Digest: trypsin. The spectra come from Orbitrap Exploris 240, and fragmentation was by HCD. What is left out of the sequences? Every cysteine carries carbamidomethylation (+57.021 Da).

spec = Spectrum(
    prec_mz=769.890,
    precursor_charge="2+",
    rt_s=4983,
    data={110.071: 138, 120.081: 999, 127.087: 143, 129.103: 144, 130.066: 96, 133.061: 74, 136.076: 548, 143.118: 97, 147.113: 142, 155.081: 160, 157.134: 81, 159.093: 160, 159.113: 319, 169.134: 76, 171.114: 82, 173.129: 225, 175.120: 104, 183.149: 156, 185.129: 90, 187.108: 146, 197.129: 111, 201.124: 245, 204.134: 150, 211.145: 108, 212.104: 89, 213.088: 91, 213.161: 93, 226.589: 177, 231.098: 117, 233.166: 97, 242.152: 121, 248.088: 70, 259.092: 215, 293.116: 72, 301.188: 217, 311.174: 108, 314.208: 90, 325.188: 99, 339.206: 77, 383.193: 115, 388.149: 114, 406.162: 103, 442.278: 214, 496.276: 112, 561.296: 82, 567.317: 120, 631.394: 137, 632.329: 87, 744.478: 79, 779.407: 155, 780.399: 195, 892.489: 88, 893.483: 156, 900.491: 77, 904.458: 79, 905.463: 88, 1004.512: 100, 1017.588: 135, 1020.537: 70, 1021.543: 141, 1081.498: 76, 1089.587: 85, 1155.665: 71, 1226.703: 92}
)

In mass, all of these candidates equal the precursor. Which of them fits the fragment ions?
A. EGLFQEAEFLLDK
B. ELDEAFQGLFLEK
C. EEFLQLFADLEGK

Answer: C

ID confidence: almost certain, 99%
Peak annotations:
mz,ion
120.081,immonium F
129.103,y1-18
147.113,y1
187.108,y2-17
204.134,y2
231.098,a2
259.092,b2
388.149,b3-18
406.162,b3
561.296,y5
567.317,y10^2
632.329,y6
779.407,y7
892.489,y8
1020.537,y9